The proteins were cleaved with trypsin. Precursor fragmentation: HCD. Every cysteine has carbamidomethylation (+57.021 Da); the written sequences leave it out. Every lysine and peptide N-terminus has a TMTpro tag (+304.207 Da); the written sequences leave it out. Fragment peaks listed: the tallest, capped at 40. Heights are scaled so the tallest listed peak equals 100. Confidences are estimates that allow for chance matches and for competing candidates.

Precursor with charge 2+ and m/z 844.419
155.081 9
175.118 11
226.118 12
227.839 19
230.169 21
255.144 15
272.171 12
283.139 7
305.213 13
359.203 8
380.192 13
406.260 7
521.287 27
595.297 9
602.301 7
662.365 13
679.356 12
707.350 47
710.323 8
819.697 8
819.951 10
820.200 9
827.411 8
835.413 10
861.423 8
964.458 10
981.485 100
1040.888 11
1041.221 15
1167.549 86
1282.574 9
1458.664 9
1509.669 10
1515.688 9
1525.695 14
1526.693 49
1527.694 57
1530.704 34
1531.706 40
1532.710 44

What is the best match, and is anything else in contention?
TDGEPGPQGWSPR
Conf.: 0.99
Close rivals: none close

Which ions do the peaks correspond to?
  155.081 int. PG
  175.118 y1
  226.118 int. PQ
  255.144 y2-17
  272.171 y2
  283.139 int. GPQ
  305.213 cleaved tag
  359.203 y3
  380.192 int. PGPQ
  406.260 b1
  521.287 b2
  602.301 y5
  679.356 a4
  707.350 b4
  827.411 y7
  835.413 prec-18^2+
  861.423 b6
  964.458 y9-17
  981.485 y9
  1167.549 y11
  1282.574 y12

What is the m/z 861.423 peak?
The peak at m/z 861.423 is b6: the first 6 residues (TDGEPG), charge 1+.

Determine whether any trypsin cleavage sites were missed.
It has none.

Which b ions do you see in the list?
b1, b2, b4 and b6.